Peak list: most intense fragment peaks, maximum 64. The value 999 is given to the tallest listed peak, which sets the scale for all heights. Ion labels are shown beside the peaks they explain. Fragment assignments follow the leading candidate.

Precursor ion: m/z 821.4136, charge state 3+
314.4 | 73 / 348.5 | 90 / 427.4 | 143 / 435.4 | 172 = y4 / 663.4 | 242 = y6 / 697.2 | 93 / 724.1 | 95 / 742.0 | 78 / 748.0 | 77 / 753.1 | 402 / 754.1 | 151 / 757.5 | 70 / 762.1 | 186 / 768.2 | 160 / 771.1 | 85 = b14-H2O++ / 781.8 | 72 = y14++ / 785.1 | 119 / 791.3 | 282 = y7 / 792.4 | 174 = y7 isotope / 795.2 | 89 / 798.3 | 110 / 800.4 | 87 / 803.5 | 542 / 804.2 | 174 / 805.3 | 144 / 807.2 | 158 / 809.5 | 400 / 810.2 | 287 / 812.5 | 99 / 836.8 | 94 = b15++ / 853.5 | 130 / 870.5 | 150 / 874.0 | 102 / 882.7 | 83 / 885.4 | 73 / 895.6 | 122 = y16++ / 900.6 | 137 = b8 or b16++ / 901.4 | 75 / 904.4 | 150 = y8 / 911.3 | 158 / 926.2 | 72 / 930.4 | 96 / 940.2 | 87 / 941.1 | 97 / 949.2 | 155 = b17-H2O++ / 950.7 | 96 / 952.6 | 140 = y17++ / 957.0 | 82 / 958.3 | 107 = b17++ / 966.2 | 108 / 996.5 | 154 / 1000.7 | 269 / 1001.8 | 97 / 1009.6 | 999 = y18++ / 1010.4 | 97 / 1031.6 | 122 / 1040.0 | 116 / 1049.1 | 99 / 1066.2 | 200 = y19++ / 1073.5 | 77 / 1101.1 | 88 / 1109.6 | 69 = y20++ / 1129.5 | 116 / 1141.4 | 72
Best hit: (ac)-TTSLNNNLSELDTLLQDLSNSK
Reliability: 0.99
Lower-ranked matches: none in contention
Backbone bonds with an ion: 11 of 21 | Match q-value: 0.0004 | Protein: LIM zinc-binding domain-containing protein (BEMITA_LOCUS429, A0A9N9ZWE0) | Taxon: Bemisia tabaci | Observed mass: 2461.219 Da | Residues the ladder does not order: T1-T2, N7-L8, S9-L14, S19-K22

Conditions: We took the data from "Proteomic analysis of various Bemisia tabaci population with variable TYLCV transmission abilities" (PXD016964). Taxon: Bemisia tabaci. Experimental condition: material: whole adult insects; medium: cotton seedlings. Digest: trypsin. For these measurements the instrument was LTQ Orbitrap Velos. Low-resolution MS/MS; allow 0.5 m/z on fragment masses.